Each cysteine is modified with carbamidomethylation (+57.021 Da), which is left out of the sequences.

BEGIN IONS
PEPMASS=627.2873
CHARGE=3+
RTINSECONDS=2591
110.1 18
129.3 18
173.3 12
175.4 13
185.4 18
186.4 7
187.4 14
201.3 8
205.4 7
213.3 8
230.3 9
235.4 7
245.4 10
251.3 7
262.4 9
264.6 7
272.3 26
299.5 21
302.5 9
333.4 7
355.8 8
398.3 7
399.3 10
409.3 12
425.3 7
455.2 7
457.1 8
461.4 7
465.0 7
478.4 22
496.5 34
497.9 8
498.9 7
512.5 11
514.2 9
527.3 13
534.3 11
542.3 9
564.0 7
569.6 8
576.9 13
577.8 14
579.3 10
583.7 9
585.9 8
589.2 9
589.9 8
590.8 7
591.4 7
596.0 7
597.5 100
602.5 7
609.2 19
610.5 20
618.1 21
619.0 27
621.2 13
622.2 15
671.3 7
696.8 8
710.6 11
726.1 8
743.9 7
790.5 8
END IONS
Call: DGEADHTLEDSITSHPR
Confidence: high
Runners-up: -
PTMs: none; Chemical formula: C76H118N24O32; Calculated mass: 1878.8344 Da; Error: +3.0 ppm; Matched intensity: 39%; Neutral mass: 1878.840 Da; Order not shown by the fragments: D1-G2, A4-E9
Assigned peaks: y5 = 597.5, y4 = 496.5, y2 = 272.3, y4-H2O = 478.4, imm(H) = 110.1, y14^3 = 527.3, y1 = 175.4, b11-H2O^2 = 576.9, b2 = 173.3, y3 = 409.3, y6 = 710.6, b10^2 = 542.3, b3 = 302.5, y8^2 = 457.1, b11^2 = 585.9, y3^2 = 205.4

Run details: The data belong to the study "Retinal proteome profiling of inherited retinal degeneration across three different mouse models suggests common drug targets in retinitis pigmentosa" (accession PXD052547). The sample was obtained from Mus musculus. Conditions of this sample: material: retina; genotype: RhoP23H/WT heterozygous; health: retinitis pigmentosa model (autosomal dominant). Enzyme used for proteolysis: trypsin. Fragmentation: HCD; instrument: Orbitrap Fusion Lumos. Fragments were measured at unit resolution, so match them within 0.5 m/z.